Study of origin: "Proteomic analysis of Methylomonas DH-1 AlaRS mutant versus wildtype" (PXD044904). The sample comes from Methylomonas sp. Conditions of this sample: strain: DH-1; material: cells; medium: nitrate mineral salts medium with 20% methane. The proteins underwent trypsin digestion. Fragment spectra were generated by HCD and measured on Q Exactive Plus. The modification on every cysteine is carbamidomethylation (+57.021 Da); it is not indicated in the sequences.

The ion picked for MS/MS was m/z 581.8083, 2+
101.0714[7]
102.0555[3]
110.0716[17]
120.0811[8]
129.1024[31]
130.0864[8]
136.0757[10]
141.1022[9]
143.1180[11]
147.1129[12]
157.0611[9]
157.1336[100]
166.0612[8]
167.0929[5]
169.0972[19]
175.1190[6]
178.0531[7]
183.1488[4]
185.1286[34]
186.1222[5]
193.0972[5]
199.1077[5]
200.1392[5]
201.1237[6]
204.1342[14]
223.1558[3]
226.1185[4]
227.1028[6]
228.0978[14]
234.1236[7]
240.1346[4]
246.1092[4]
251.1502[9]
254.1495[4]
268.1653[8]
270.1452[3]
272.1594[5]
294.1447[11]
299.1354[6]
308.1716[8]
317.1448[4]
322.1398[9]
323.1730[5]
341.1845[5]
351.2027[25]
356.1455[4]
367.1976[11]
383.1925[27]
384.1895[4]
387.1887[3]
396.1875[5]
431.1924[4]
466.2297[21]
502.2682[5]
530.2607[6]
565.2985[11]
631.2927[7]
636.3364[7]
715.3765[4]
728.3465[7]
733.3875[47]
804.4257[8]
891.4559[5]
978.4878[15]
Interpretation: AISSAPAVDFGK [99%]
Chemical formula: C52H83N13O17 | Calculated mass: 1161.6030 Da | Precursor error: -0.8 ppm | Share of listed intensity explained: 69% | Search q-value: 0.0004 | Stretches of unproven order: A1-I2
Annotation: immonium F 120.0811, y1-H2O 129.1024, y1-NH3 130.0864, AP-CO internal 141.1022, y1 147.1129, a2 157.1336, AP internal 169.0972, b2 185.1286, y2-H2O 186.1222, IS internal 201.1237, y2 204.1342, SSA-H2O internal 228.0978, APA internal 240.1346, SSA internal 246.1092, b3-H2O 254.1495, PAV internal 268.1653, b3 272.1594, b4-H2O 341.1845, y3 351.2027, y7^2 367.1976, PAVD internal 383.1925, y4 466.2297, PAVDF internal 530.2607, y5 565.2985, y6 636.3364, y7-H2O 715.3765, y7 733.3875, y8 804.4257, y9 891.4559, y10 978.4878